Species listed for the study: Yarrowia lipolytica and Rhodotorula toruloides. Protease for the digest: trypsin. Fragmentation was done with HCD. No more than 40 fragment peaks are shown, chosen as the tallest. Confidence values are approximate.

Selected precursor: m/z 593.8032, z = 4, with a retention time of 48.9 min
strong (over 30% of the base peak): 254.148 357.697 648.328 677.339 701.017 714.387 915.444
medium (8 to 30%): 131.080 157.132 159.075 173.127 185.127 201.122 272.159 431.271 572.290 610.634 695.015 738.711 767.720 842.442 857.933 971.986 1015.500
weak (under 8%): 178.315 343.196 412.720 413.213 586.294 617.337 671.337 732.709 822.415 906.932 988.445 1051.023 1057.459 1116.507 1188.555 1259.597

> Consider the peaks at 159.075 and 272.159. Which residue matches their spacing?
The step is 113.084; leucine or isoleucine (L/I) has residue mass 113.084 and matches it.

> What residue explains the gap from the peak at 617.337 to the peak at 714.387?
A gap of 97.050 fits proline (P), residue mass 97.053.

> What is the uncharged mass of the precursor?
2371.184 Da [(m/z − 1.00728) × 4].

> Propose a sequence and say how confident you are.
ASLASLDAGRGPFGTEQPADQRK
Estimated confidence: 99%
Runners-up: none

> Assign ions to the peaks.
131.080 -> a2 | 157.132 -> internal LA-CO | 159.075 -> b2 | 173.127 -> internal SL-CO | 185.127 -> internal LA | 201.122 -> internal SL | 254.148 -> b3-H2O | 272.159 -> b3 | 343.196 -> b4 | 357.697 -> y6²⁺ | 412.720 -> y7-H2O²⁺ | 413.213 -> y7-NH3²⁺ | 431.271 -> y3 | 572.290 -> y16³⁺ | 610.634 -> y17³⁺ | 617.337 -> y5 | 648.328 -> y18³⁺ | 677.339 -> y19³⁺ | 701.017 -> y20³⁺ | 714.387 -> y6 | 738.711 -> y21³⁺ | 767.720 -> y22³⁺ | 822.415 -> y15²⁺ | 842.442 -> y7 | 857.933 -> y16²⁺ | 906.932 -> y17-NH3²⁺ | 915.444 -> y17²⁺ | 971.986 -> y18²⁺ | 1015.500 -> y19²⁺ | 1051.023 -> y20²⁺ | 1259.597 -> y11-NH3

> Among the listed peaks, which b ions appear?
b2, b3 and b4.